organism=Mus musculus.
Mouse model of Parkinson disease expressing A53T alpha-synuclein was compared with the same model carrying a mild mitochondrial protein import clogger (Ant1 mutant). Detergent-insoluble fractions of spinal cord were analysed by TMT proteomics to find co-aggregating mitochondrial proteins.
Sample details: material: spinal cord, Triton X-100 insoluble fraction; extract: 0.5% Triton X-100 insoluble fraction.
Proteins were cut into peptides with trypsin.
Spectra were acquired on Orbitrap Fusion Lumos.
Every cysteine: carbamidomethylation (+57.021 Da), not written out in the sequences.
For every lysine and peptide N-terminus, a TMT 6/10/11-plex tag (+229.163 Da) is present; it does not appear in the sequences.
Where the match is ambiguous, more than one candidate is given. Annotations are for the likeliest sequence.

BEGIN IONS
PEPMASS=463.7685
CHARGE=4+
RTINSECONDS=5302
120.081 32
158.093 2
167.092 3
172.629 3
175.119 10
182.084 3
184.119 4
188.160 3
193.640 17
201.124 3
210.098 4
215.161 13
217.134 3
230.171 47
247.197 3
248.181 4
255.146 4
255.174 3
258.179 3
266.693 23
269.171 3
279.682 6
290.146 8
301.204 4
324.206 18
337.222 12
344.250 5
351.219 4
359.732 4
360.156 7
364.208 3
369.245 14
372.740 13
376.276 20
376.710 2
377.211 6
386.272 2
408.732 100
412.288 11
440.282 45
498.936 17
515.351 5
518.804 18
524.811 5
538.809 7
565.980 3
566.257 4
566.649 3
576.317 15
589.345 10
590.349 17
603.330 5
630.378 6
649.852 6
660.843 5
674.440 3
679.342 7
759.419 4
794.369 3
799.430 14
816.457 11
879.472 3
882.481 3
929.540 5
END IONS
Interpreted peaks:
120.08  imm F
193.64  b1^2+
230.17  intact tag
258.18  y2-NH3^2+
266.69  y2^2+
269.17  b3-NH3^2+
324.21  y3^2+
351.22  b4^2+
360.16  internal PFD
376.28  y1
386.27  b1
408.73  b5^2+
440.28  b2-NH3
515.35  y2-NH3
518.80  y6^2+
538.81  b7^2+
576.32  y7^2+
603.33  b8^2+
630.38  y3-NH3
649.85  y8^2+
660.84  b9^2+
759.42  y4-NH3
799.43  b5-NH3
816.46  b5
929.54  b6
Possible peptides:
  RAPFDLFEN[Deamidated]RK, 99%
PTMs: deamidation on N9; Chemical formula: C79[13C]8H136N20[15N]2O22; Error: +2.2 ppm; Backbone bonds with an ion: 9 of 10; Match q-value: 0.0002; Protein match: Heat shock protein HSP 90-alpha (Hsp90aa1, P07901); Residues: 347-357; Taxon: Mus musculus; Stretches of unproven order: A2-P3